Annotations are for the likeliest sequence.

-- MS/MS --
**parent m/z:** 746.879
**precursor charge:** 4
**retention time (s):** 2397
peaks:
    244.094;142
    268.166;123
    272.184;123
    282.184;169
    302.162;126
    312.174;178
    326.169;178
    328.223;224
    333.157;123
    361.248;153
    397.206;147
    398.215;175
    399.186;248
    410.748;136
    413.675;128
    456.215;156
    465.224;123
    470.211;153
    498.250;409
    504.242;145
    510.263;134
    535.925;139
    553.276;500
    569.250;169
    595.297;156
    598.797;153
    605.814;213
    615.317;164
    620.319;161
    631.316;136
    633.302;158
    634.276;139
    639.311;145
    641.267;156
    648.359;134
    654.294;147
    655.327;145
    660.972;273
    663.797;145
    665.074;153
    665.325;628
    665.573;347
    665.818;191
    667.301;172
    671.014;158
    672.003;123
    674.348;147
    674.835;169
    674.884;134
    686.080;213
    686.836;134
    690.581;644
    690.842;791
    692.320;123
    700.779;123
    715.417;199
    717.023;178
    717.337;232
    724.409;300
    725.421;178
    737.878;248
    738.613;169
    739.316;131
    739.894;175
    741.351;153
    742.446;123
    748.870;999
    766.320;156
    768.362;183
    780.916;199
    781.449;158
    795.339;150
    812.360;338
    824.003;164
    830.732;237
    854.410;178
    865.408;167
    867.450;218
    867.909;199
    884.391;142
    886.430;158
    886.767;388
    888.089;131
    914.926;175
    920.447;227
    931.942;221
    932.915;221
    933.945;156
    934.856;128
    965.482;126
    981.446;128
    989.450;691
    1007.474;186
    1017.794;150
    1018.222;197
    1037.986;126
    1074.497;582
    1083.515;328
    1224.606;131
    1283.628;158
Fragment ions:
y2 +HR 312.174
y7 812.360
y14+++ 535.925
y15++ +E 867.909
y17++ +GA 931.942
y18++ +N(deam) 989.450
y20++ +GI 1074.497
y25+++ 886.430
y25++++ 665.074
b3 +LIT 328.223
y6-H2O++ 333.157
y7-NH3 795.339
y25+++ M+1 886.767
Ranked matches:
  LITPAEVIGIN(deam)GAEHVESLDIEENGAHR (0.30)
Measured neutral mass: 2983.487 Da

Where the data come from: The material is from Flavobacterium sp. F52. Recorded for this sample: strain: DSM2064 (UW101); material: whole cells; medium: minimal A medium with xyloglucan. The enzyme used for digestion was trypsin. Mass spectrometer used: Orbitrap Fusion.